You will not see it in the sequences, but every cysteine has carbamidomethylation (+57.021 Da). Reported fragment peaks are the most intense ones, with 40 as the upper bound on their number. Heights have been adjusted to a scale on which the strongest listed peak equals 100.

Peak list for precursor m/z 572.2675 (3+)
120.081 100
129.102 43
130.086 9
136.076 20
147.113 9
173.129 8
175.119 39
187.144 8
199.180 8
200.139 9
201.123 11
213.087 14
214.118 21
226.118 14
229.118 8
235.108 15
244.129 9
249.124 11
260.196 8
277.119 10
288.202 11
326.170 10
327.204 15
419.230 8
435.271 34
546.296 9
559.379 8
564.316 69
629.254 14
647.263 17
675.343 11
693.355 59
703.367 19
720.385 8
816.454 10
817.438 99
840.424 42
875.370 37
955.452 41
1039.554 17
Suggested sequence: DKDGSGSLDFEEFLR
Confidence: 98%
PTMs: none
Mass error: -2.3 ppm
Matched intensity: 60%
Bond coverage: 9 of 14
Taxon: Nematostella vectensis
Observed mass: 1713.781 Da
Termini: one end was not made by the enzyme
Order not shown by the fragments: D1-K2, D3-S7
Ions assigned:
m/z 120.081: imm(F)
m/z 173.129: int SL-CO
m/z 175.119: y1
m/z 201.123: int SL
m/z 226.118: b2-H2O
m/z 229.118: int LD
m/z 244.129: b2
m/z 249.124: int FE-CO
m/z 277.119: int FE
m/z 288.202: y2
m/z 435.271: y3
m/z 564.316: y4
m/z 629.254: b7-H2O
m/z 647.263: b7
m/z 675.343: y5-H2O
m/z 693.355: y5
m/z 840.424: y6
m/z 875.370: b9
m/z 955.452: y7

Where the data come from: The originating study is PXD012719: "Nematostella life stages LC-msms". Sample source (organism): Nematostella vectensis. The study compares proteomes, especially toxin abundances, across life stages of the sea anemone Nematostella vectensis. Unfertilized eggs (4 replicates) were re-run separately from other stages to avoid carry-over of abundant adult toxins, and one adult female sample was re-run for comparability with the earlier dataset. Protein cleavage by trypsin. Mass spectrometer used: Q Exactive. Charge deconvolution was applied to those fragments whose charge was readable.